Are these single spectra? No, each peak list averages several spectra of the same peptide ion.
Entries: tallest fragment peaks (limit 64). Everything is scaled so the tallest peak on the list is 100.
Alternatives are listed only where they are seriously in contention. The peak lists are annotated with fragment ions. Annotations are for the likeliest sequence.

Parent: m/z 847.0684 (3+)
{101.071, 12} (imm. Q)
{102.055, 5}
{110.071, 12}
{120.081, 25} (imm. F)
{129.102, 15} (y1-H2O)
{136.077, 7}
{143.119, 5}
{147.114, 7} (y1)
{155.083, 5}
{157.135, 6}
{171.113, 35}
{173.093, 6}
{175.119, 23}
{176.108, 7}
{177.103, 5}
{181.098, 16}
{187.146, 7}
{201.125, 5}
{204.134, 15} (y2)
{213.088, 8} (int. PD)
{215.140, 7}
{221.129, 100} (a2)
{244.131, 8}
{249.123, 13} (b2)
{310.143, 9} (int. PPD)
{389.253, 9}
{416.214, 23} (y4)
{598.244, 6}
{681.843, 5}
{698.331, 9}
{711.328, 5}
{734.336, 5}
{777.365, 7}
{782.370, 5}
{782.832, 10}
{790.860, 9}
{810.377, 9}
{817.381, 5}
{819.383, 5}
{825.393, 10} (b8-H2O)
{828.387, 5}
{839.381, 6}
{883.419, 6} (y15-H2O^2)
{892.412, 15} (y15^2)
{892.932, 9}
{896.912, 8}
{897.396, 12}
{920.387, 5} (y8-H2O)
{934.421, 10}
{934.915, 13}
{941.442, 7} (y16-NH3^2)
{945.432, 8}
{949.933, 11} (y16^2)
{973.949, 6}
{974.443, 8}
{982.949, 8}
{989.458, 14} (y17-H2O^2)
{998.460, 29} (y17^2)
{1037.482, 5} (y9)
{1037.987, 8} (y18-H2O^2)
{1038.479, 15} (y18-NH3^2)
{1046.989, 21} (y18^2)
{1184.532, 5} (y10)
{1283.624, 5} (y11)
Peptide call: TFPTPPDSWQVVFVEQNLPDGK + a potassium ion in place of a proton (+37.956 Da) (site open) (almost certain)
Source protein: Bifunctional polyhydroxybutyrate synthase / ABC transporter periplasmic binding protein (ydcS, P76108); Residues: 155-176; Protein's organism: Escherichia coli

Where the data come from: Species: Escherichia coli. The experiment used HCD for fragmentation.